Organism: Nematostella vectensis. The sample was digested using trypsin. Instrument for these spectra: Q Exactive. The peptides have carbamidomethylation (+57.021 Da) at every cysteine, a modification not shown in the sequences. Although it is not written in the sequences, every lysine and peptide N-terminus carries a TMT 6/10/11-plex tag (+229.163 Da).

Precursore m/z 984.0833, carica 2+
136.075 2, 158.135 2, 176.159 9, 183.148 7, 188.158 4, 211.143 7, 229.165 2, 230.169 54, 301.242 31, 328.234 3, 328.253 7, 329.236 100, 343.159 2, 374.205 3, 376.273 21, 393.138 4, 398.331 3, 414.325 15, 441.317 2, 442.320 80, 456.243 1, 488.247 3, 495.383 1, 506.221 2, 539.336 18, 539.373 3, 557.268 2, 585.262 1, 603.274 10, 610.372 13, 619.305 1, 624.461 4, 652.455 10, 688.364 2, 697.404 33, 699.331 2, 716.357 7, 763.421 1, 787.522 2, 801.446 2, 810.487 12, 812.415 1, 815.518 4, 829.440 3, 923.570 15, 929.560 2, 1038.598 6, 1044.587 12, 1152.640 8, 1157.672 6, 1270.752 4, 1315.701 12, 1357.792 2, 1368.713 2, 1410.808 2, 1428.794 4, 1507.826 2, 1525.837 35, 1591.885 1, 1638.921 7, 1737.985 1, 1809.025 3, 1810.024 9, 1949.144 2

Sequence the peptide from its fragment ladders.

The precursor at m/z 984.0833, charge 2+, has a neutral mass of 1966.152 Da.

y ladder, read from the C-terminal end, beginning with water plus a proton (19.018):
y1 376.273: +357.255 = K(+229.16)
y2 539.336: +163.063 = Y
y3 610.372: +71.036 = A
y4 697.404: +87.032 = S
y5 810.487: +113.083 = L/I
y6 923.570: +113.083 = L/I
y7 1038.598: +115.028 = D
y8 1152.640: +114.042 = N
y9 1315.701: +163.061 = Y
y10 1428.794: +113.093 = L/I
y11 1525.837: +97.043 = P
y12 1638.921: +113.084 = L/I
Final y -> MH+: 328.24 = V with the terminal +229.16

b ladder (N-terminus first), start = proton (1.007):
b1 329.236: +328.229 = V with the terminal +229.16
b2 442.320: +113.084 = L/I
b3 539.373: +97.053 = P
b4 652.455: +113.082 = L/I
b5 815.518: +163.063 = Y
b6 929.560: +114.042 = N
b7 1044.587: +115.027 = D
b8 1157.672: +113.085 = L/I
b9 1270.752: +113.080 = L/I
b10 1357.792: +87.040 = S
b12 1591.885: +234.093 = possibly A + Y, or F + S, or H + P (order not shown)
Remaining mass between the last b ion and MH+ - H2O: 357.26 = K(+229.16)

Result: VIPIYNDLISAYK, 1966.154 Da (calculated). The mass differences alone cannot distinguish L from I.

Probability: 99%
Interpreted peaks: {"Y immonium": 136.075, "internal-IP-CO": 183.148, "internal-IP": 211.143, "intact tag": 230.169, "a1": 301.242, "b1": 329.236, "internal-NDL": 343.159, "internal-PIY": 374.205, "y1": 376.273, "internal-YND": 393.138, "a2": 414.325, "b2": 442.320, "internal-NDLI": 456.243, "internal-PIYN": 488.247, "internal-IYND": 506.221, "y2": 539.336, "b3": 539.373, "internal-PIYND": 603.274, "y3": 610.372, "a4": 624.461, "b4": 652.455, "y4": 697.404, "internal-PIYNDL": 716.357, "y11^2+": 763.421, "a5": 787.522, "y5": 810.487, "b5": 815.518, "y6": 923.570, "b6": 929.560, "y7": 1038.598, "b7": 1044.587, "y8": 1152.640, "b8": 1157.672, "b9": 1270.752, "y9": 1315.701, "b10": 1357.792, "b11-H2O": 1410.808, "y10": 1428.794, "y11-H2O": 1507.826, "y11": 1525.837, "b12": 1591.885, "y12": 1638.921}